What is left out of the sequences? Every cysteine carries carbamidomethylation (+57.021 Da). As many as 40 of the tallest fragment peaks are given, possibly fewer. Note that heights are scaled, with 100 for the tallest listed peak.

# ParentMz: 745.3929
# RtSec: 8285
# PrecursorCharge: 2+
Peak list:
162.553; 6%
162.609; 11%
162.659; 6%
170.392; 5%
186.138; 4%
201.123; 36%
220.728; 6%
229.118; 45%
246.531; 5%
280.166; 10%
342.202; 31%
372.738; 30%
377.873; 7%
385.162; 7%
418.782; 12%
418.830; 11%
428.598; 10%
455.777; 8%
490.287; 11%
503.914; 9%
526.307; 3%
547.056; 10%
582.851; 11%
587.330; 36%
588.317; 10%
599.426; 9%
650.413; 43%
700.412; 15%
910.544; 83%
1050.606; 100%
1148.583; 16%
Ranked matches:
  DLLAS(ph)PLIQNVAR, confident, 99%
Chemical formula: C62H109N18O22P
Calculated monoisotopic mass: 1488.7701 Da
Mass error: +0.7 ppm
Matched intensity: 63%
Observed mass: 1488.771 Da
Assigned peaks: 201.123 (a2) | 229.118 (b2) | 342.202 (b3) | 455.777 (y8++) | 490.287 (y9-H3PO4++) | 587.330 (y5) | 700.412 (y6) | 910.544 (y8) | 1050.606 (y10-H3PO4) | 1148.583 (y10)

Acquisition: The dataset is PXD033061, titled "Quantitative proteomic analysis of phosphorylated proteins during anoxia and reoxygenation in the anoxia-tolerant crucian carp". The origin of the sample is Carassius carassius. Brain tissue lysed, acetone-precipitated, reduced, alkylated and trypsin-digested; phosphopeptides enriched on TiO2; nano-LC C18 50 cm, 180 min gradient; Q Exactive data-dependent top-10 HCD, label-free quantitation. Recorded for this sample: material: brain; extract: phosphopeptides (TiO2 enrichment). Digestion protease: trypsin. Note that the instrument was Q Exactive.